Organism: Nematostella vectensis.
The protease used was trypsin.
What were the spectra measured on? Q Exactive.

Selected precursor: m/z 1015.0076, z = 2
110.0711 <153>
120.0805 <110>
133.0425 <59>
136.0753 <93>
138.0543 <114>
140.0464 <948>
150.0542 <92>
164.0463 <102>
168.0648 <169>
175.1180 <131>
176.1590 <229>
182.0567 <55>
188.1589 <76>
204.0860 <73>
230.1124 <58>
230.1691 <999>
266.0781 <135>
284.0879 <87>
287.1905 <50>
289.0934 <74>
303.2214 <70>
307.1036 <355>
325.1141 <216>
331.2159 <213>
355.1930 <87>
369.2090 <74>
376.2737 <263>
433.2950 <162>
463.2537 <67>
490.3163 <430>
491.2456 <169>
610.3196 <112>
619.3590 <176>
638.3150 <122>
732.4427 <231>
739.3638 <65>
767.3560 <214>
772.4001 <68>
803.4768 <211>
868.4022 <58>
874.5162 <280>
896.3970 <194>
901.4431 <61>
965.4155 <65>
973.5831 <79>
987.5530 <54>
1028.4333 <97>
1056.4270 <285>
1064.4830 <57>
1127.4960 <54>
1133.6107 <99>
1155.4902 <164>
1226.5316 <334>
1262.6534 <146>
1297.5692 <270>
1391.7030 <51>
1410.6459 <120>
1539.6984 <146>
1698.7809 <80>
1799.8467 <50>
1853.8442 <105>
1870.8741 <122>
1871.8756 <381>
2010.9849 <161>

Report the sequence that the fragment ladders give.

The precursor, m/z 1015.0076 with charge state 2+, has neutral mass 2028.001 Da.

y series, C-terminal residue first, counted from water plus a proton (19.018):
y1 376.2737: +357.2559 = K(+229.16)
y2 433.2950: +57.0213 = G
y3 490.3163: +57.0213 = G
y4 619.3590: +129.0427 = E
y5 732.4427: +113.0837 = L/I
y6 803.4768: +71.0341 = A
y7 874.5162: +71.0394 = A
y8 973.5831: +99.0669 = V
y9 1133.6107: +160.0276 = C(+57.02)
y10 1262.6534: +129.0427 = E
y11 1391.7030: +129.0496 = E
Step from the final y ion to the whole peptide (MH+): 637.30 = a stretch of undetermined residues

From a start of one proton (1.007), the b ions read from the N-terminal end:
b1 331.2159: +330.2086 = T with the terminal +229.16
b2 491.2456: +160.0297 = C(+57.02)
b3 638.3150: +147.0694 = F
b4 767.3560: +129.0410 = E
b5 896.3970: +129.0410 = E
b6 1056.4270: +160.0300 = C(+57.02)
b7 1155.4902: +99.0632 = V
b8 1226.5316: +71.0414 = A
b9 1297.5692: +71.0376 = A
b10 1410.6459: +113.0767 = L/I
b11 1539.6984: +129.0525 = E
Subtracting water and the last b ion from MH+: 471.30 = a gap (could be K(+229.16) + N, in either order)

So the match is (+229.16)-TC(+57.02)FEEC(+57.02)VAALEGGK(+229.16), and its mass works out to 2028.006 Da. The masses do not tell L from I, so that choice is not read from the ladders.

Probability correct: 99%
Annotated peaks: [(120.08, "Imm-F"), (133.04, "Imm-C(cam)"), (230.17, "intact tag"), (303.22, "a1"), (331.22, "b1"), (376.27, "y1"), (433.30, "y2"), (463.25, "a2"), (490.32, "y3"), (491.25, "b2"), (610.32, "a3"), (619.36, "y4"), (638.32, "b3"), (732.44, "y5"), (739.36, "a4"), (767.36, "b4"), (803.48, "y6"), (868.40, "a5"), (874.52, "y7"), (896.40, "b5"), (973.58, "y8"), (1028.43, "a6"), (1056.43, "b6"), (1127.50, "a7"), (1133.61, "y9"), (1155.49, "b7"), (1226.53, "b8"), (1262.65, "y10"), (1297.57, "b9"), (1391.70, "y11"), (1410.65, "b10"), (1539.70, "b11"), (1698.78, "y13")]